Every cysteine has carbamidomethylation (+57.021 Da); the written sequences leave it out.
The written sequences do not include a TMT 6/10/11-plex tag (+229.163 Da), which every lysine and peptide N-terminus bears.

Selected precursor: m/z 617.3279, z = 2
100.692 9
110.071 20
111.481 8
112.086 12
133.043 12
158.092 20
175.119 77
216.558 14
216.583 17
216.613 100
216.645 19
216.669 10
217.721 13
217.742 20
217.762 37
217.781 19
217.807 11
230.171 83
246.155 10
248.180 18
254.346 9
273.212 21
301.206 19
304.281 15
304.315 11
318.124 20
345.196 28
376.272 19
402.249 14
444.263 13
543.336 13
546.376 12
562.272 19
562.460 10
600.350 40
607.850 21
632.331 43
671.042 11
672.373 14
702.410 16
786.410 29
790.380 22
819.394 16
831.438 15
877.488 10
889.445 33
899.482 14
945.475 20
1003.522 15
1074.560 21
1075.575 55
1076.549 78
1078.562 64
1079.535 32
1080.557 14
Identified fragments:
175.119 → y1
562.272 → y4
790.380 → y6
889.445 → y7
345.196 → b1
444.263 → b2
543.336 → b3
672.373 → b4
786.410 → b5
899.482 → b6
158.092 → y1-NH3
318.124 → y2-NH3
112.086 → R-NH3 immonium
133.043 → C(cam) immonium
230.171 → whole tag
Peptide: DVVENICR (prob. 99%)
PTMs: only the fixed ones; Calculated mass: 1232.6386 Da; Matched intensity: 31%; Bonds covered: 7 of 7; Protein: Solute carrier family 25 member 3 (Tmpo, A0A8I6AFR4); Residues: 322-329; Neutral mass: 1232.641 Da; Stretches of unproven order: none

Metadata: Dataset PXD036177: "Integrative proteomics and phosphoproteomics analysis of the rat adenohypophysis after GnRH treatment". In terms of species, the sample is from Rattus norvegicus. Sample conditions: material: adenohypophysis; multiplexed conditions: negative control and GnRH (gonadorelin) treated. The proteins had been digested by trypsin. Fragmentation by HCD; spectra measured on Q Exactive HF.